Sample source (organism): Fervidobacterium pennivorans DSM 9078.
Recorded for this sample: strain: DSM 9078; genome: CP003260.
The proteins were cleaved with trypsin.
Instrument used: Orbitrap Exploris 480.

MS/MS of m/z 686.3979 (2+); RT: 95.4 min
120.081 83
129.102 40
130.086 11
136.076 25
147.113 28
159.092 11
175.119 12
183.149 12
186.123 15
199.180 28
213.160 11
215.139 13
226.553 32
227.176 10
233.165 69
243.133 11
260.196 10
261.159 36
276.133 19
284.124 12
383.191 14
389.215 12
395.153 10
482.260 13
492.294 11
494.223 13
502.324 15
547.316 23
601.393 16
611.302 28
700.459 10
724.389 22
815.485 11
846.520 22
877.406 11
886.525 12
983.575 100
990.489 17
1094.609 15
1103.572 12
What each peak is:
mz,ion
147.113,y1 +K
260.196,y2 +L
502.324,y4 +EI
601.393,y5 +V
700.459,y6 +V
815.485,y7 +D
886.525,y8 +A
983.575,y9 +P
492.294,y9²⁺
261.159,b2 +LF
389.215,b3 +Q
129.102,y1-H2O
130.086,y1-NH3
547.316,y10-H2O²⁺
233.165,a2
199.180,internal IL-CO
215.139,internal EI-CO
227.176,internal IL
243.133,internal EI
276.133,internal FQ
284.124,internal PAD
383.191,internal PADV
482.260,internal PADVV
611.302,internal PADVVE
120.081,imm(F)
Best candidate: LFQPADVVEILK
Reliability: 0.99
Mods: none
Elemental formula: C65H106N14O18
Error: +0.2 ppm
Intensity explained: 73%
Bonds covered: 9 of 11
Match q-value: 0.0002
Protein: Cob(I)alamin adenosyltransferase (Ferpe_1707, H9UE21)
Protein's organism: Fervidobacterium pennivorans
Measured neutral mass: 1370.781 Da